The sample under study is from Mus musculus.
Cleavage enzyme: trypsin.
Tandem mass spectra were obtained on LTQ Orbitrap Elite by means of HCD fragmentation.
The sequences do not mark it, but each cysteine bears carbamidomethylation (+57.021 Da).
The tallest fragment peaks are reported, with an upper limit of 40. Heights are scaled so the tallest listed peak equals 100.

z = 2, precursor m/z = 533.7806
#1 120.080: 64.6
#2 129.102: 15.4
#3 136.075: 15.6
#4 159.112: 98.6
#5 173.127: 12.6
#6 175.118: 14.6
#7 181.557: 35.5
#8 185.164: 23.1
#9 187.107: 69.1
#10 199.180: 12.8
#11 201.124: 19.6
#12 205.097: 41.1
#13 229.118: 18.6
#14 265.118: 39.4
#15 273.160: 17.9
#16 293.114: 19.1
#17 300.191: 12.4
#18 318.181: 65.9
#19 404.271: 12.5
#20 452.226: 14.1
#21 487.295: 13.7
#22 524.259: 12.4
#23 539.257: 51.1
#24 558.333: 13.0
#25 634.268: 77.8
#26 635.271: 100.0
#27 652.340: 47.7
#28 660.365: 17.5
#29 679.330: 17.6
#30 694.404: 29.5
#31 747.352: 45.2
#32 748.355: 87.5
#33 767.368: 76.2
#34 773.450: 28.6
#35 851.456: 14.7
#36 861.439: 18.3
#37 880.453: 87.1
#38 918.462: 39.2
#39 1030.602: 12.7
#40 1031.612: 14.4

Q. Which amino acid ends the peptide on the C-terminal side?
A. Arginine, i.e. R.

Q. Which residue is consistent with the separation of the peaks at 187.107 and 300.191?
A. Difference 113.084, in line with leucine or isoleucine (L/I) (residue mass 113.084).

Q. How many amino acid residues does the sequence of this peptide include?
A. It has 9 residues.

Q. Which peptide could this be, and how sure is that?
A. SVLDLSYNR
ID confidence: very strong, 99%

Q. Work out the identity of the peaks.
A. 175.118: y1, 452.226: y3, 539.257: y4, 652.340: y5, 767.368: y6, 880.453: y7, 187.107: b2, 300.191: b3, 159.112: a2, 136.075: Y immonium

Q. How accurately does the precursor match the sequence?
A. The calculated value is m/z 533.7800, and the resulting error is +1.1 ppm.

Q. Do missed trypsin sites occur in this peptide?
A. None were missed.

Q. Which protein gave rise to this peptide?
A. Monocyte differentiation antigen CD14 (Cd14, P10810), residues 294 to 302.